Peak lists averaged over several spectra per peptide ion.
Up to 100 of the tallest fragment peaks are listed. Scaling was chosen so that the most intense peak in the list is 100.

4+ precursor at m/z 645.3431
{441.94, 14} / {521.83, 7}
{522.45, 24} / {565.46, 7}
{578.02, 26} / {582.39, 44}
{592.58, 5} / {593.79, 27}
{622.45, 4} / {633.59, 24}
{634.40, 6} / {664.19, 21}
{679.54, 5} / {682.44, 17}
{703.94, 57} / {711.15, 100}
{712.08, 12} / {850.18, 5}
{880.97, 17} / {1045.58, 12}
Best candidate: [iTRAQ8plex]-GVDEIIC[Carbamidomethyl]FSVNDPFVMK[iTRAQ8plex]
Conf.: 0.60
Not ruled out: none
Assigned peaks: y2+ +MK[iTRAQ8plex] at 582.39; y7++ at 578.02; y12++ at 880.97; y2-NH3+ at 565.46; b10-H2O++ at 703.94

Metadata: Derived from Arabidopsis thaliana. The technique used to fragment the peptides was CID. MS2 resolution: low (0.5 m/z tolerance).